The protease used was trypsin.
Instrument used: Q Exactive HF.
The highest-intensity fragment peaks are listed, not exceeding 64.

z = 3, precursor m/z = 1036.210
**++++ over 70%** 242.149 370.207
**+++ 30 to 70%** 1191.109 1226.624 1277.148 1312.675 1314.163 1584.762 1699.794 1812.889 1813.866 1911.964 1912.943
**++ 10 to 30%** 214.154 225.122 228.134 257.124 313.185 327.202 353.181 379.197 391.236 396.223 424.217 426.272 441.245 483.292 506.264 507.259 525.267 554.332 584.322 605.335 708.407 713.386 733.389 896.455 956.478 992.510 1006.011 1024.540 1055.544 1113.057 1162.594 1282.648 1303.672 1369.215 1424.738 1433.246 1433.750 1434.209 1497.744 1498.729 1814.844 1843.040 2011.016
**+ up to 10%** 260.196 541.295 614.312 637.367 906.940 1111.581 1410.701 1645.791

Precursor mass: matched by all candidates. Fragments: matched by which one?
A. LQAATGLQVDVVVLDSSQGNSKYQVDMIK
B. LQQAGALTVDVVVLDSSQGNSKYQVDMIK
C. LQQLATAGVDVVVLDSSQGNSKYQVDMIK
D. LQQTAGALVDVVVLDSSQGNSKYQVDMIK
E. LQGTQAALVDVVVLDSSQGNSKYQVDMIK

Option C.

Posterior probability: 0.99
Matched peaks:
| m/z | ion |
|---|---|
| 214.154 | a_2 |
| 225.122 | b_2-NH3 |
| 228.134 | int. QV |
| 242.149 | b_2 |
| 257.124 | int. QQ |
| 260.196 | y_2 |
| 313.185 | int. QLA |
| 353.181 | b_3-NH3 |
| 370.207 | b_3 |
| 379.197 | int. SKY |
| 391.236 | y_3 |
| 441.245 | int. QQLA |
| 483.292 | b_4 |
| 506.264 | y_4 |
| 507.259 | int. SKYQ |
| 554.332 | b_5 |
| 605.335 | y_5 |
| 637.367 | b_6-H2O |
| 708.407 | b_7-H2O |
| 733.389 | y_6 |
| 896.455 | y_7 |
| 906.940 | y_16++ |
| 956.478 | y_17++ |
| 1006.011 | y_18++ |
| 1024.540 | y_8 |
| 1055.544 | y_19++ |
| 1111.581 | y_9 |
| 1113.057 | y_20++ |
| 1162.594 | y_21++ |
| 1191.109 | y_22++ |
| 1226.624 | y_23++ |
| 1277.148 | y_24++ |
| 1282.648 | y_11 |
| 1303.672 | y_25-H2O++ |
| 1312.675 | y_25++ |
| 1369.215 | y_26++ |
| 1410.701 | y_12 |
| 1424.738 | y_27-NH3++ |
| 1433.246 | y_27++ |
| 1433.750 | y_27++ M+1 |
| 1497.744 | y_13 |
| 1584.762 | y_14 |
| 1699.794 | y_15 |
| 1812.889 | y_16 |
| 1911.964 | y_17 |
| 2011.016 | y_18 |